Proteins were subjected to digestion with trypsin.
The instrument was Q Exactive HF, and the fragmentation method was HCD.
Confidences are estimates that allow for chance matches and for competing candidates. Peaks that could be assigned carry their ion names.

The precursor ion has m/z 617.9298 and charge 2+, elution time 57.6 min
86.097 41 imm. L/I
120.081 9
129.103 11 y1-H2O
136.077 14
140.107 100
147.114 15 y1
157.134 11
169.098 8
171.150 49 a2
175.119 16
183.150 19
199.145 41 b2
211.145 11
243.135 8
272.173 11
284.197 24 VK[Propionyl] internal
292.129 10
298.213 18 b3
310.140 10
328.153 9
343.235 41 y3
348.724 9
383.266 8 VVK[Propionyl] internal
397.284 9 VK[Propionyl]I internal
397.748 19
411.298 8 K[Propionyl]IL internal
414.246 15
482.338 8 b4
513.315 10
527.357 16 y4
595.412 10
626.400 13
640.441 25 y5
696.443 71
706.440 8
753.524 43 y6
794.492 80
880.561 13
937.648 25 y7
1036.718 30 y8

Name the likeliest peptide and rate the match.
VVVK[Propionyl]ILK[Propionyl]PVK
How sure: strong, 90%

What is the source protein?
Casein kinase II subunit alpha (CSNK2A1, P68400), residues 65 to 74; the same sequence is also encoded elsewhere (other genes: 2).

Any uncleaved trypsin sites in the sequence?
No.